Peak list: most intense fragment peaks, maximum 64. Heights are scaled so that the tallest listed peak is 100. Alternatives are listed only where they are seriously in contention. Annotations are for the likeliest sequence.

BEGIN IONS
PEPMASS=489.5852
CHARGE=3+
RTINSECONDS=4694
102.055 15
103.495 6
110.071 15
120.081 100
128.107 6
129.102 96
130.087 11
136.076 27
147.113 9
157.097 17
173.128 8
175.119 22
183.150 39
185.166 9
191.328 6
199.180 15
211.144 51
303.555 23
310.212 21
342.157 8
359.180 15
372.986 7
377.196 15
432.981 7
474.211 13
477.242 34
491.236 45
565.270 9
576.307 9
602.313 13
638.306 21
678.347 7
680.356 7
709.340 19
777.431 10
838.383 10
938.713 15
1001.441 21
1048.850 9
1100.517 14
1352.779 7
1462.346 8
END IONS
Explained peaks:
175.12  y1
377.20  y2
491.24  y3
638.31  y4
709.34  y5
838.38  y6
1001.44  y7
1100.52  y8
157.10  b2
359.18  y2-H2O
474.21  y3-NH3
129.10  a2
183.15  internal-PL-CO
211.14  internal-PL
310.21  internal-VPL
102.06  Imm-E
120.08  Imm-F
136.08  Imm-Y
Possible identities: {"GVPLVYEAFNW(+15.99)R": "90%"}
Chemical formula: C70H99N17O18; Calculated monoisotopic mass: 1465.7354 Da; Intensity explained: 69%; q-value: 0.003; Protein: Phosphoenolpyruvate carboxykinase [GTP], mitochondrial (PCK2, F1MDS3); Species: Bos taurus

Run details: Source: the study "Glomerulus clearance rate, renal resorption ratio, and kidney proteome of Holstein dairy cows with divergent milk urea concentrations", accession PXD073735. The material is from Bos taurus. Sample details: strain: German Holstein; material: kidney cortex and medulla; medium: total mixed ration, 15% crude protein. Cleaved with trypsin. Spectra were acquired on Q Exactive HF.